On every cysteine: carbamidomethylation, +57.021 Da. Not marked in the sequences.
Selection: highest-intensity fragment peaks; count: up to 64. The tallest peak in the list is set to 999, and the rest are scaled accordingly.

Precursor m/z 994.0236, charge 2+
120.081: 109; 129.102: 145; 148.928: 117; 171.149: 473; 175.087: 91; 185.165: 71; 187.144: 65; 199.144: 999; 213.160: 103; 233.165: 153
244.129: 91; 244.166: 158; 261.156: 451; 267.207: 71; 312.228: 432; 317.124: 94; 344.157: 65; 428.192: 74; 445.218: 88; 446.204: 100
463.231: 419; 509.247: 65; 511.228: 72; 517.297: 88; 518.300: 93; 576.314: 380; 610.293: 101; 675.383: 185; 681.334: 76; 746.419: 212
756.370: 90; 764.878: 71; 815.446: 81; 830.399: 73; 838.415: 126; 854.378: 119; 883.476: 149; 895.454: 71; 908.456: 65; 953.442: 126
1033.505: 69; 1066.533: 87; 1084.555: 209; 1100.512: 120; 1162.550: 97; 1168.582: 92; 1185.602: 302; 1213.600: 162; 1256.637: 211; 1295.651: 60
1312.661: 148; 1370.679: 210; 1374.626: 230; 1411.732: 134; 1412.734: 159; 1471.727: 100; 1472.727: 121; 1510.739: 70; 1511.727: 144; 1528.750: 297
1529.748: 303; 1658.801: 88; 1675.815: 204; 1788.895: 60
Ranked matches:
  VVLFGTNATSNHAVIW(ox)NK: probable
Mods: oxidation on W16
Chemical formula: C90H139N25O26
Share of listed intensity explained: 76%
Measured neutral mass: 1986.033 Da
Order taken from the database: S10-N11, N17-K18
Matched peaks: imm F = 120.081 | y1-H2O = 129.102 | a2 = 171.149 | int VL-CO = 185.165 | b2 = 199.144 | int VL = 213.160 | y2-NH3 = 244.129 | y2 = 261.156 | b3 = 312.228 | int W(ox)N = 317.124 | int GTNA = 344.157 | y3-H2O = 445.218 | y3-NH3 = 446.204 | y3 = 463.231 | y4 = 576.314 | y5 = 675.383 | y6 = 746.419 | y14-NH3(2+) = 756.370 | y14(2+) = 764.878 | y15(2+) = 838.415 | y7 = 883.476 | y9-H2O = 1066.533 | y9 = 1084.555 | y10-NH3 = 1168.582 | y10 = 1185.602 | y11 = 1256.637 | b13 = 1312.661 | y12 = 1370.679 | b14 = 1411.732 | b14 M+1 = 1412.734 | y13 = 1471.727 | y13 M+1 = 1472.727 | y14-H2O = 1510.739 | y14-NH3 = 1511.727 | y14 = 1528.750 | y14 M+1 = 1529.748 | y15-NH3 = 1658.801 | y15 = 1675.815 | y16 = 1788.895

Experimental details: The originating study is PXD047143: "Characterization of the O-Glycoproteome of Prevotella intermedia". Species of origin: Prevotella intermedia ATCC 25611 = DSM 20706. Conditions of this sample: strain: ATCC 25611. Protein cleavage by trypsin. The mass spectrometer used for acquisition was Orbitrap Fusion Lumos.